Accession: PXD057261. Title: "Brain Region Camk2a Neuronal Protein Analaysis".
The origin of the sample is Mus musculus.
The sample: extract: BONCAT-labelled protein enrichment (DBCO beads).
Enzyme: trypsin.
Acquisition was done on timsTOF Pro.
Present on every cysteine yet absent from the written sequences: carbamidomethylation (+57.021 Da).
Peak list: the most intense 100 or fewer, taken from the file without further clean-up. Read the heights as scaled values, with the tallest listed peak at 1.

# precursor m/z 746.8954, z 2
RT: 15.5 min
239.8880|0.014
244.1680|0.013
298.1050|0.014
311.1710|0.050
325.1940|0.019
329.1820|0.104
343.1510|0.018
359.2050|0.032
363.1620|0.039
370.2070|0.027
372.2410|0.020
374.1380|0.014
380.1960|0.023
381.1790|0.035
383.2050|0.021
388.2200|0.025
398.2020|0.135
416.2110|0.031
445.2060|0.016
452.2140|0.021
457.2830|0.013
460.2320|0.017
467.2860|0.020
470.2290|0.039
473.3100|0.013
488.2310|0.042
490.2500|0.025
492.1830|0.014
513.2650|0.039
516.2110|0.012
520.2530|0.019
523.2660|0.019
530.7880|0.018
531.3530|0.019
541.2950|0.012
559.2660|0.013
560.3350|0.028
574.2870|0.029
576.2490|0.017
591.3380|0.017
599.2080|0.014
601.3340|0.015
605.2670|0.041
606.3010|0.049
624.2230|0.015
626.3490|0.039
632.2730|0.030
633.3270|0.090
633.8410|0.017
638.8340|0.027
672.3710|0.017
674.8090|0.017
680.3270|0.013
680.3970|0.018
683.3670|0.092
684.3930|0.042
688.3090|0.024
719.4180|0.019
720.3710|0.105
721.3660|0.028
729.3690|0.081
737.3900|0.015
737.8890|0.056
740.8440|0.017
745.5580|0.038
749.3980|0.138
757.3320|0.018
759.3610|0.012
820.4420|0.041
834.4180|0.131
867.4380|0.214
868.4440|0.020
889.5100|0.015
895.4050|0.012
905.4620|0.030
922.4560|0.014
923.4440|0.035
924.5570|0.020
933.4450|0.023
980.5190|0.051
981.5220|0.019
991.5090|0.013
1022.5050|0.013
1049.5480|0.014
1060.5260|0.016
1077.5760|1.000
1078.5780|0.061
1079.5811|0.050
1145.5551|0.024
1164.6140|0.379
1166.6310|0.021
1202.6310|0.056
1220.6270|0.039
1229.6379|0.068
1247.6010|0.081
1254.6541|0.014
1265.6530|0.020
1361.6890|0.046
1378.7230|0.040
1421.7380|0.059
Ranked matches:
  GGLTSPIFCSTKPK [almost certain]
Modifications: only the fixed ones; Chemical formula: C66H109N17O20S; Mass error: +0.5 ppm; Bonds covered: 10 of 13; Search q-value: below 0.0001; Taxon: Mus musculus; Observed mass: 1491.776 Da; Stretches of unproven order: T11-K12, P13-K14
Fragment assignments: y2 244.1680, y4 473.3100, y5 560.3350, y6 720.3710, y7 867.4380, y8 980.5190, y9 1077.5760, y10 1164.6140, y11 1265.6530, y11++ 633.3270, y12 1378.7230, b4 329.1820, b5 416.2110, b6 513.2650, b7 626.3490, b9 933.4450, y10-NH3++ 574.2870, y12-NH3 1361.6890, b4-H2O 311.1710, b5-H2O 398.2020, a5 388.2200, parent-H2O++ 737.8890, y7 isotope 868.4440, y8 isotope 981.5220, y9 isotope 1078.5780, y9 2nd isotope 1079.5811